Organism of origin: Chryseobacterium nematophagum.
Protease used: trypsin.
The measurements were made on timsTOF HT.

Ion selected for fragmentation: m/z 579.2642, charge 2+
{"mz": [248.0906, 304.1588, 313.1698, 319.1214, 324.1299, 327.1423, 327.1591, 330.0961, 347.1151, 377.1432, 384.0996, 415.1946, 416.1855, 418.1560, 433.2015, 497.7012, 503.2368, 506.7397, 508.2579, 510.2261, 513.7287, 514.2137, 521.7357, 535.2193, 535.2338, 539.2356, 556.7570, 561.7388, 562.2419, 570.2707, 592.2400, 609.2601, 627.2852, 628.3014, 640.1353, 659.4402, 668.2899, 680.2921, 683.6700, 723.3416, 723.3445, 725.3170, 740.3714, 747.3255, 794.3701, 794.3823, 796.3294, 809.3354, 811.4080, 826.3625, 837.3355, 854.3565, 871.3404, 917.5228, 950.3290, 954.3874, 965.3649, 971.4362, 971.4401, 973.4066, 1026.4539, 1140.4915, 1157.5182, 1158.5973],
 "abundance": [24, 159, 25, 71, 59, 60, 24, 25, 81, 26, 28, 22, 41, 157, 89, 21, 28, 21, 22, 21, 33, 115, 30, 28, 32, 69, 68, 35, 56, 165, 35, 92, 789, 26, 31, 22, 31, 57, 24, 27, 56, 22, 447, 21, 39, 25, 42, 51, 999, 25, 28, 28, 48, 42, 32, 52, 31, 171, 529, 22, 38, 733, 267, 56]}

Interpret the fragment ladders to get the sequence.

Since the precursor at m/z 579.2642 has charge 2+, its neutral mass is 1156.514 Da.

Starting from water plus a proton (19.018), the y series reads from the C-terminus:
y2 304.1588: +285.1410 = a gap consistent with E + R, or V + W
y3 433.2015: +129.0427 = possibly E
y4 570.2707: +137.0692 = H
y5 627.2852: +57.0145 = G
y6 740.3714: +113.0862 = L/I
y7 811.4080: +71.0366 = A
y8 971.4362: +160.0282 = C(+57.02)
Intact peptide (MH+) less the final y ion: 186.08 = W

Here is the b series, read from the N-terminus and starting from a proton (1.007):
b2 347.1151: +346.1078 = a gap consistent with C(+57.02) + W
b3 418.1560: +71.0409 = A
b? 725.3170: +307.1610 = an unread stretch
b? 854.3565: +129.0395 = possibly E
The last b ion falls 285.15 short of MH+ minus water, which corresponds to a gap consistent with E + R, or V + W

Result: WC[Carbamidomethyl]ALGH[gap 129.0395][gap 285.1410], incomplete where a mass is shown. Leu and Ile weigh the same, so both are written L.

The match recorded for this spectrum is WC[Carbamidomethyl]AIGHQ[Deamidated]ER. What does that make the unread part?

- Q[Deamidated]: calculated 129.043, observed 129.0395
- ER: calculated 285.144, observed 285.1410
Calculated mass 1156.508 Da; observed 1156.514 Da.

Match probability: 99%
What each peak is: 304.1588 (y2), 319.1214 (a2), 324.1299 (int. GHQ[Deamidated]), 347.1151 (b2), 415.1946 (y3-H2O), 416.1855 (y3-NH3), 418.1560 (b3), 433.2015 (y3), 570.2707 (y4), 627.2852 (y5), 723.3416 (y6-NH3), 725.3170 (b6), 740.3714 (y6), 794.3823 (y7-NH3), 811.4080 (y7), 826.3625 (a7), 837.3355 (b7-NH3), 854.3565 (b7), 971.4362 (y8), 1157.5182 (precursor)